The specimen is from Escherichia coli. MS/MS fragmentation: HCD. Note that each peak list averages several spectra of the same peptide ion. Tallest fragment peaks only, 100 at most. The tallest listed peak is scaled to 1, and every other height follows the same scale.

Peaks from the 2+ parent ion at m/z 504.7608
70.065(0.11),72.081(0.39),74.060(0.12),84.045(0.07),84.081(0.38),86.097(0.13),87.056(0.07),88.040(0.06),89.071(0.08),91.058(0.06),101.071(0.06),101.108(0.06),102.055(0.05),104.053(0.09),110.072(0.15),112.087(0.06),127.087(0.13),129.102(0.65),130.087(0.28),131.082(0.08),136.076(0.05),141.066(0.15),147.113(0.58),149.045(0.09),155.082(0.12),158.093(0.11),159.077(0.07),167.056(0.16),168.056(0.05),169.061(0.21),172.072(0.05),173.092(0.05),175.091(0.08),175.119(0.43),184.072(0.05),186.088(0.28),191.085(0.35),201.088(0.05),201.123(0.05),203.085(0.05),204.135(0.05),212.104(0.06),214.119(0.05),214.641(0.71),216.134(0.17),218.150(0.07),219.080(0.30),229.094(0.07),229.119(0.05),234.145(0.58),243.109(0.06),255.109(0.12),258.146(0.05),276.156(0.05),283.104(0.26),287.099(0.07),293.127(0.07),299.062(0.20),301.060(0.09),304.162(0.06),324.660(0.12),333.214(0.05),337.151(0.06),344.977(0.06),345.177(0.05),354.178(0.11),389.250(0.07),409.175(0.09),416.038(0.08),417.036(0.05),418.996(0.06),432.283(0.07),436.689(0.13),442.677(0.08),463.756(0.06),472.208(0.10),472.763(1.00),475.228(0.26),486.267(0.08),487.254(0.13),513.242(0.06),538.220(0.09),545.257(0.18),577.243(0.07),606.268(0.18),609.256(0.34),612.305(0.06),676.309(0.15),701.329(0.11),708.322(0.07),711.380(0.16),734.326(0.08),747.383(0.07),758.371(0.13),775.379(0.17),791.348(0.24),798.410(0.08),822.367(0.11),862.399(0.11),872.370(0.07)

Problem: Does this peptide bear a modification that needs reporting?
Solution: Yes. Mods: oxidation on M3.

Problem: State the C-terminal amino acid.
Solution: It is lysine (K).

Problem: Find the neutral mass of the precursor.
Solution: It comes to 1007.507 Da, via (m/z − 1.00728) × 2.

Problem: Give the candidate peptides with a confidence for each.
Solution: SAM[Oxidation]RDVVSK 0.99

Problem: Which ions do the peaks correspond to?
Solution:
y1 +K 147.113
y2 +S 234.145
y3 +V 333.214
y4 +V 432.283
b2 +SA 159.077
b5 +M[Oxidation]RD 577.243
b6 +V 676.309
b7 +V 775.379
y1-H2O 129.102
y1-NH3 130.087
y2-H2O 216.134
b2-H2O 141.066
b5-CH4SO 513.242
b6-CH4SO 612.305
b7-CH4SO 711.380
b8-CH4SO 798.410
a2 131.082
a7 747.383
p-CH4SO++ 472.763
imm V 72.081
imm K-NH3 84.081
imm D 88.040
imm K 101.108
imm M 104.053
imm R-NH3 112.087

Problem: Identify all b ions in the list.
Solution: b2, b5, b6 and b7.

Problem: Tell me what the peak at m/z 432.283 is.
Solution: The peak at m/z 432.283 is the ion y4, which here means the last 4 residues (VVSK), charge 1+.

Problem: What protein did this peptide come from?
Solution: D-tagatose-1,6-bisphosphate aldolase subunit GatY (gatY, P0C8J6), residues 265 to 273.

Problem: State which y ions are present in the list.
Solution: y1, y2, y3 and y4.